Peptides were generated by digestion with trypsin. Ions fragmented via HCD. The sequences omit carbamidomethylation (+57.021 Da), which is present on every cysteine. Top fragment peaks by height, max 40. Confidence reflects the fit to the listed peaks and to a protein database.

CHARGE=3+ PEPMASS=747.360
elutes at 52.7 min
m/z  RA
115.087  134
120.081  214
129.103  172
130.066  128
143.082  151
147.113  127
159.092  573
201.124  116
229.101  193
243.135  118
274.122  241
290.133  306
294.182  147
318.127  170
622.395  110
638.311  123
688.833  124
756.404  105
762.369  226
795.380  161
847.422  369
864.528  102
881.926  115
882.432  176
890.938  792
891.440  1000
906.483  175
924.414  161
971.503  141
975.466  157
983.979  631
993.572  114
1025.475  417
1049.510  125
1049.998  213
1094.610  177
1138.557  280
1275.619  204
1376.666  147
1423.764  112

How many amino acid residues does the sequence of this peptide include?
The peptide has 19 residues.

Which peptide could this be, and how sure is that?
AAMWSGLFTHLTESWNNFK (high)

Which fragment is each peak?
115.087 = a2; 120.081 = Imm-F; 129.103 = y1-H2O; 143.082 = b2; 147.113 = y1; 159.092 = Imm-W; 274.122 = b3; 290.133 = internal MW-CO; 294.182 = y2; 318.127 = internal MW; 638.311 = y10 2+; 688.833 = y11 2+; 762.369 = y12 2+; 795.380 = y6; 847.422 = y14 2+; 881.926 = y15-H2O 2+; 882.432 = y15-NH3 2+; 890.938 = y15 2+; 891.440 = y15 2+ 13C; 924.414 = y7; 975.466 = y16-NH3 2+; 983.979 = y16 2+; 1025.475 = y8; 1138.557 = y9; 1275.619 = y10; 1376.666 = y11

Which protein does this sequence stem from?
Arylsulfatase K (ARSK, Q6UWY0), residues 85 to 103.

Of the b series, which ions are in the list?
b2 and b3.

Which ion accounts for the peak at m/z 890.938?
The ion at m/z 890.938 is y15 2+, corresponding to the last 15 residues (SGLFTHLTESWNNFK), charge 2+.

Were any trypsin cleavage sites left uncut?
No site was missed.